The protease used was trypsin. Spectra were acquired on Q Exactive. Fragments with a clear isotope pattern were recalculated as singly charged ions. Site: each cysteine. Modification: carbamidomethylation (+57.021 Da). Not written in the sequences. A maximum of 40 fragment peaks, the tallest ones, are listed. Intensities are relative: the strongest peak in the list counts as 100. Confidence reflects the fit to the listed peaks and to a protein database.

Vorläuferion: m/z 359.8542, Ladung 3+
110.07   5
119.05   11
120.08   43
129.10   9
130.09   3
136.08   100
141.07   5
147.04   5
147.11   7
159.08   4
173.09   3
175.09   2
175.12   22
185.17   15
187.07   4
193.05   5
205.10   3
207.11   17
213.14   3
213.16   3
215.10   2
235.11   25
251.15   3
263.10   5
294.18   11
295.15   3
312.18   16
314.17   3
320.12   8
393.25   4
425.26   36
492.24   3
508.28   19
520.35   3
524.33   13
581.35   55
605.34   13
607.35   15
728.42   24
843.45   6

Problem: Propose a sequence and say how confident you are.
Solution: YADFGVLHR
Reliability: secure, 99%
Lower-ranked matches: -

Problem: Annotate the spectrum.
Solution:
110.07  imm. H
120.08  imm. F
136.08  imm. Y
159.08  internal AD-28
175.12  y1
185.17  internal VL-28
187.07  internal AD
205.10  internal FG
207.11  a2
213.14  y3^2
213.16  internal VL
235.11  b2
251.15  internal LH
263.10  internal DF
295.15  y2-17
312.18  y2
320.12  internal DFG
425.26  y3
524.33  y4
581.35  y5
728.42  y6
843.45  y7

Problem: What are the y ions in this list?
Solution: y1, y2, y3, y4, y5, y6 and y7.

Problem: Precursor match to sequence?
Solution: Against the calculated m/z of 359.8541, the error is +0.4 ppm.

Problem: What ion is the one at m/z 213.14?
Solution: The peak at m/z 213.14 comes from y3^2, that is, the last 3 residues (LHR), charge 2+.

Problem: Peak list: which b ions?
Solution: b2.